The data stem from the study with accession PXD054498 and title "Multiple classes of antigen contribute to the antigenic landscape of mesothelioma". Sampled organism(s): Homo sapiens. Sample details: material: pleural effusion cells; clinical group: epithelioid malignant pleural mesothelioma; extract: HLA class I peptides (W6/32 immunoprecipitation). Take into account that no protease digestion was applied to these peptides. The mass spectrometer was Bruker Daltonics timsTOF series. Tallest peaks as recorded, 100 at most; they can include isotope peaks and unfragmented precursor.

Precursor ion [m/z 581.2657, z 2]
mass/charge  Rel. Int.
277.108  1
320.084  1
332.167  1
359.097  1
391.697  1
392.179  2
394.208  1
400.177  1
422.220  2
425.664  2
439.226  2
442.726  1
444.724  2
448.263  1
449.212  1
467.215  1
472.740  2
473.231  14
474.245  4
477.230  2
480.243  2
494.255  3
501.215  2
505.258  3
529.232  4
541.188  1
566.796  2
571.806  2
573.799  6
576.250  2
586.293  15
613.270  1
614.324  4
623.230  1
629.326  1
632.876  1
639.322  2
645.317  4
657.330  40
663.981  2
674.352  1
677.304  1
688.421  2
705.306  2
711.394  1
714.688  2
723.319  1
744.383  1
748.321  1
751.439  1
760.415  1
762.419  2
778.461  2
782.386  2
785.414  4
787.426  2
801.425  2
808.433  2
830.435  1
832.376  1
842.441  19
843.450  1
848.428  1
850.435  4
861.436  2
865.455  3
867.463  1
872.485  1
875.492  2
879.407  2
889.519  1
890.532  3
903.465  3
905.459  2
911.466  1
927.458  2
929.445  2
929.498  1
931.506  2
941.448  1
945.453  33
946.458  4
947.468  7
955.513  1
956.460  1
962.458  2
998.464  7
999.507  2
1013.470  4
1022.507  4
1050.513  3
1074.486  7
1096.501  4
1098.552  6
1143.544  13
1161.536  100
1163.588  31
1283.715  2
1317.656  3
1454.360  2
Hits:
#1 SECGKAFRTY - very strong, 99%
Modifications: none; Error: -10.0 ppm; Matched intensity: 55%; Bond coverage: 8 of 9; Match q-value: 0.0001; Neutral mass: 1160.517 Da; Stretches of unproven order: T9-Y10
Peak annotations: 439.226 y3+, 586.293 y4+, 657.330 y5+, 785.414 y6+, 842.441 y7+, 945.453 y8+, 473.231 y8++, 1074.486 y9+, 320.084 b3+, 576.250 b6+, 723.319 b7+, 879.407 b8+, 639.322 y5-H2O+, 927.458 y8-H2O+, 529.232 y9-NH3++, 359.097 b4-H2O+, 705.306 b7-H2O+, 962.458 b9-H2O+, 1161.536 precursor+, 843.450 y7+ M+1, 946.458 y8+ M+1